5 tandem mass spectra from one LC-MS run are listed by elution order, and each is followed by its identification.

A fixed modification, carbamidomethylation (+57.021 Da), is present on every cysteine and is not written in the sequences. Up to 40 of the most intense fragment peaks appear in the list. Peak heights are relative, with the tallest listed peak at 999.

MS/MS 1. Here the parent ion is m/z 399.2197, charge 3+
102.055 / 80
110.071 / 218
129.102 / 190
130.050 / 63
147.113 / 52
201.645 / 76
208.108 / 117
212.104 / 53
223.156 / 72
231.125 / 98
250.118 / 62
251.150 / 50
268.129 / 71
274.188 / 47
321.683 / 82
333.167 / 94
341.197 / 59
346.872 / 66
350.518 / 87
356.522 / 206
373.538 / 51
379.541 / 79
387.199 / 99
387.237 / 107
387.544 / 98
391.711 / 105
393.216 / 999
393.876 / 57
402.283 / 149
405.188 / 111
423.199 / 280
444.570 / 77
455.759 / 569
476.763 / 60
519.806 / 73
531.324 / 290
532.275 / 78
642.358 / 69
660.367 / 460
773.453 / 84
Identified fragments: 147.11 (y1 +K), 402.28 (y3 +VR), 201.65 (y3^2), 531.32 (y4 +E), 660.37 (y5 +E), 773.45 (y6 +I), 455.76 (y7^2 +H), 519.81 (y8^2 +K), 346.87 (y8^3), 423.20 (b3 +(+42.01)-DKH), 212.10 (b3^2), 333.17 (b5^2 +IE), 129.10 (y1-18), 642.36 (y5-18), 321.68 (y5-18^2), 268.13 (b2-18), 405.19 (b3-18), 130.05 (a1), 393.22 (precursor-18^3), 223.16 (HI-28 internal), 251.15 (HI internal), 102.06 (imm(E)), 110.07 (imm(H))
Candidates:
1. (+42.01)-DKHIEEVRK (high, 99%)
Calculated mass: 1194.6357 Da
Error: +1.3 ppm
Bond coverage: 7 of 8
Protein: Stathmin (STMN1, P16949)
Neutral mass: 1194.637 Da

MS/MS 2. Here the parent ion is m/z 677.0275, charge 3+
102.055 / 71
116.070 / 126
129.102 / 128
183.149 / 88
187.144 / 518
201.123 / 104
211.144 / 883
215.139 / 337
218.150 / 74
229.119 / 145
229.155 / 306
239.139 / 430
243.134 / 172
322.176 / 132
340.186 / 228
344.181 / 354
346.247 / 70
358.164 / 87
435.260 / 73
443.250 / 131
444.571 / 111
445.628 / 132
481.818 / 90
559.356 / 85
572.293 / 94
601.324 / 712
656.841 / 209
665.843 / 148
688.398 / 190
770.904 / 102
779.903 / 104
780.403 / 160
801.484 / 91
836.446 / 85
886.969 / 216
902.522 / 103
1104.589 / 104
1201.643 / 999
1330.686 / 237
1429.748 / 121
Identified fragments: 218.15 (y2 +AK), 346.25 (y3 +K), 559.36 (y5 +NV), 688.40 (y6 +E), 801.48 (y7 +I), 902.52 (y8 +T), 1104.59 (y10 +SD), 1201.64 (y11 +P), 601.32 (y11^2), 1330.69 (y12 +E), 665.84 (y12^2), 1429.75 (y13 +V), 779.90 (y14^2 +E), 836.45 (y15^2 +L), 886.97 (y16^2 +T), 129.10 (y1-18), 201.12 (y2-17), 443.25 (y8-17^2), 656.84 (y12-18^2), 770.90 (y14-18^2), 239.14 (b2-18), 340.19 (b3-18), 116.07 (a1), 229.16 (a2), 187.14 (IT-28 internal), 215.14 (IT internal), 229.12 (EV internal), 243.13 (LE internal), 344.18 (TLE internal), 102.06 (imm(E)), 780.40 (y14^2+i)
Candidates:
1. (+42.01)-TITLEVEPSDTIENVKAK (high, 99%)
Calculated mass: 2028.0627 Da
Error: -1.0 ppm
Bond coverage: 13 of 17
Neutral mass: 2028.061 Da

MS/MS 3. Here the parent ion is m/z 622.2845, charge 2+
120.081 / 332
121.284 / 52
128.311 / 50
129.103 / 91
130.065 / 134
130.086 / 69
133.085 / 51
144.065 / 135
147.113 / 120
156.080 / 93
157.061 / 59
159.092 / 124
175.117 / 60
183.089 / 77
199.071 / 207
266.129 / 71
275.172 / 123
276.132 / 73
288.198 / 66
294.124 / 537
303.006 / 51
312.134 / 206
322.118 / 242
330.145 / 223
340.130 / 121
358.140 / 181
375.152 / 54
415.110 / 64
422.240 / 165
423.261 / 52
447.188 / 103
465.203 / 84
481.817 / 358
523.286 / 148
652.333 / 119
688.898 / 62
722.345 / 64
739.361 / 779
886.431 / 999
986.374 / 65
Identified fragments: 147.11 (y1 +K), 275.17 (y2 +Q), 422.24 (y3 +F), 523.29 (y4 +T), 652.33 (y5 +E), 739.36 (y6 +S), 886.43 (y7 +F), 358.14 (b2 +(+42.01)-EW), 129.10 (y1-18), 130.09 (y1-17), 340.13 (b2-18), 144.07 (a1), 330.15 (a2), 276.13 (FQ internal), 120.08 (imm(F)), 159.09 (imm(W))
Candidates:
1. (+42.01)-EWFSETFQK (high, 99%)
Calculated mass: 1242.5557 Da
Error: -1.0 ppm
Bond coverage: 7 of 8
Protein: Apolipoprotein C-I (APOC1, P02654)
Neutral mass: 1242.554 Da

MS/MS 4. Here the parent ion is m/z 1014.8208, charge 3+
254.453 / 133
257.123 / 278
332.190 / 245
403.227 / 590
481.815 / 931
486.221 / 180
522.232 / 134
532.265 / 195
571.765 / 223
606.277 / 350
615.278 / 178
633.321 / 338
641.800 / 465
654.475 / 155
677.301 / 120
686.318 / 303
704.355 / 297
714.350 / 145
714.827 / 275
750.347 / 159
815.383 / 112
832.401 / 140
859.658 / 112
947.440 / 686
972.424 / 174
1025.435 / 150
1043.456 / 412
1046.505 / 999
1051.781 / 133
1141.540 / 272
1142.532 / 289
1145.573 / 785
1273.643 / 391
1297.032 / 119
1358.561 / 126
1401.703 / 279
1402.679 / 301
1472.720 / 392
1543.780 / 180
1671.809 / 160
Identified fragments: 332.19 (y3 +GQK), 403.23 (y4 +A), 532.27 (y5 +E), 633.32 (y6 +T), 704.36 (y7 +A), 832.40 (y8 +Q), 947.44 (y9 +D), 1046.51 (y10 +V), 1145.57 (y11 +V), 1273.64 (y12 +Q), 1401.70 (y13 +Q), 1472.72 (y14 +A), 1543.78 (y15 +A), 1671.81 (y17 +GA), 257.12 (b2 +QQ), 714.35 (b7), 972.42 (b9 +Q(+0.98)E), 1043.46 (b10 +A), 1142.53 (b11 +V), 815.38 (y8-17), 1025.44 (b10-18)
Candidates:
1. QQVEGTAQ(+0.98)EAVSAAGAAAQQVVDQATEAGQK (fairly high, 85%)
2. QQ(+0.98)VEGTAQEAVSAAGAAAQQVVDQATEAGQK (very low, 10%)
The fragments leave the site open.
Calculated mass: 3041.4538 Da
Error: -4.3 ppm
Bond coverage: 19 of 30
Protein: Adipogenesis regulatory factor (ADIRF, Q15847)
Neutral mass: 3041.441 Da

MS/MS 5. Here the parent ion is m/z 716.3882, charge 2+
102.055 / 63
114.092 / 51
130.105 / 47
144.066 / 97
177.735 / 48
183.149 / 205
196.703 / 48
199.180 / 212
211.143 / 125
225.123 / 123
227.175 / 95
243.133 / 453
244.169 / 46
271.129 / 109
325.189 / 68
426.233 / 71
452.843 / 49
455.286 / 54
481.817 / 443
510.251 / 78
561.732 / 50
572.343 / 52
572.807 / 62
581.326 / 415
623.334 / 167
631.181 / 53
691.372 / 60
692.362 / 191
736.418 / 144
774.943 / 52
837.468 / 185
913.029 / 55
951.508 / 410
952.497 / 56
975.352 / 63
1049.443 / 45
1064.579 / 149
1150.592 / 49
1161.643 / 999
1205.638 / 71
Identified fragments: 510.25 (y4), 623.33 (y5 +I), 736.42 (y6 +I), 837.47 (y7 +T), 951.51 (y8 +N), 1161.64 (y10 +PL), 581.33 (y10^2), 271.13 (b2 +(+42.01)-EV), 572.81 (y10-17^2), 144.07 (a1), 243.13 (a2), 183.15 (PL-28 internal), 199.18 (II-28 internal), 211.14 (PL internal), 227.18 (II internal), 325.19 (PLN internal), 426.23 (PLNT internal), 102.06 (imm(E))
Candidates:
1. (+42.01)-EVPLNTIIFMGR (high, 99%)
Calculated mass: 1430.7592 Da
Error: +1.9 ppm
Bond coverage: 6 of 11
Protein: Antithrombin-III (SERPINC1, P01008)
Neutral mass: 1430.762 Da

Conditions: Organism of origin: Homo sapiens. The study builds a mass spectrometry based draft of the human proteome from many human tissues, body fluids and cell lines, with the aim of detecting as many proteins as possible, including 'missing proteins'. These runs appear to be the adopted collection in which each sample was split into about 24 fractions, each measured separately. The proteins had been digested by trypsin. Fragmentation | HCD.